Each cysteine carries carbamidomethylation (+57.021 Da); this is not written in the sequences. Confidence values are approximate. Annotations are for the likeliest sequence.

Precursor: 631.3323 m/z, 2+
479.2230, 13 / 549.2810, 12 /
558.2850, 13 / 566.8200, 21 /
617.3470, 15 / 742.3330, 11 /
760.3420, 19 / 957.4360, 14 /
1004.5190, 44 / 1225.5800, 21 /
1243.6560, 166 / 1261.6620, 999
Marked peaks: 617.3470 [y5], 1004.5190 [y9], 760.3420 [b7], 558.2850 [b10++], 742.3330 [b7-H2O], 1261.6620 [precursor]
Sequence: EKGSDKDLIEK
Certainty: 0.90
Chemical formula: C53H92N14O21 | Matched intensity: 82% | Bonds covered: 4 of 10 | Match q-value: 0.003 | Protein: Response regulator receiver protein (Fjoh_2083, A5FI58) | Location: 205-215

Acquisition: Species sampled: Flavobacterium johnsoniae. The peptides come from proteins digested with trypsin. Which instrument? timsTOF Pro.